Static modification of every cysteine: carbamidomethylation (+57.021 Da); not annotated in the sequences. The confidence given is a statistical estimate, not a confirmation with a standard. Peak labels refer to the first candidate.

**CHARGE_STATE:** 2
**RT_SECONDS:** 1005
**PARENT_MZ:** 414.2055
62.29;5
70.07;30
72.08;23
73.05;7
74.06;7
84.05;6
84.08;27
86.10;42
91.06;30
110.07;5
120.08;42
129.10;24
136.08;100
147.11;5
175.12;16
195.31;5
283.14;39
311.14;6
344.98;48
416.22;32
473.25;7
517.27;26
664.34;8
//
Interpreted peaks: immonium Y at 136.08, immonium F at 120.08, a2 at 283.14, y4 at 416.22, immonium P at 70.07, y5 at 517.27, y1 at 175.12, y6 at 664.34, immonium T at 74.06, b2 at 311.14
Top hit: YFTPSGR - 0.99
Modifications: none
Calculated mass: 826.3974 Da
Mass error: -1.1 ppm
Matched intensity: 57%
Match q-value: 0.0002
Source protein: Carboxy-terminal processing protease (CCNA_03548, A0A0H3CF90)
Organism: Caulobacter vibrioides

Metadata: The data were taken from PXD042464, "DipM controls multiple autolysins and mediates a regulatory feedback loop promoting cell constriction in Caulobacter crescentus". The biological source of the sample is Caulobacter vibrioides. Sample details: strain: NA1000 derivative; material: cells; extract: anti-FLAG co-immunoprecipitation after formaldehyde crosslinking. Peptides were generated by digestion with trypsin. The instrument was Q Exactive Plus, and the fragmentation method was HCD.